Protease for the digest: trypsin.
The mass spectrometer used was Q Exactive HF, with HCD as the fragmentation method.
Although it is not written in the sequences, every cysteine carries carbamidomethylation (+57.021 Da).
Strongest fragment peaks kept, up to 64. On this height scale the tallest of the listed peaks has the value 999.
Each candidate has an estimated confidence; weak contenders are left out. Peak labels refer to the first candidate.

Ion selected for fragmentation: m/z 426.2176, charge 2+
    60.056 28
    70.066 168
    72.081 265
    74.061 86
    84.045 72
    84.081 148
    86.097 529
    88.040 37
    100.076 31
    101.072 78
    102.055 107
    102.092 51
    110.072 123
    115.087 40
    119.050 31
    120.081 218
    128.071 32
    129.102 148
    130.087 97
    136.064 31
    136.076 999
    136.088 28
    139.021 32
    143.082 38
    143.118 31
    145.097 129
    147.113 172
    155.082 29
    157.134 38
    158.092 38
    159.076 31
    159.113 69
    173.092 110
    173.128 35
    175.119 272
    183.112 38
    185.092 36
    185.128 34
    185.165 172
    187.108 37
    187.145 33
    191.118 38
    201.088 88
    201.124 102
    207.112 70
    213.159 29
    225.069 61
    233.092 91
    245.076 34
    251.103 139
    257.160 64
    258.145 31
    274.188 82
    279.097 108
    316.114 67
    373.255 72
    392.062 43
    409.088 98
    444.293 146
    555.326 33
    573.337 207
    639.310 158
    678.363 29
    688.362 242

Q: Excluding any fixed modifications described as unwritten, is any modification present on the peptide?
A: The answer is no.

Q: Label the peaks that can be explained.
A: 175.119 y1 +R, 274.188 y2 +V, 373.255 y3 +V, 444.293 y4 +A, 573.337 y5 +E, 688.362 y6 +D, 279.097 b2 +YD, 158.092 y1-NH3, 257.160 y2-NH3, 555.326 y5-H2O, 251.103 a2, 316.114 internal DEA, 72.081 immonium V, 84.045 immonium E-H2O, 88.040 immonium D, 102.055 immonium E, 136.076 immonium Y

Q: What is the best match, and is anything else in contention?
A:
- YDEAVVR, probability 0.99

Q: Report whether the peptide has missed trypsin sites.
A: It has none.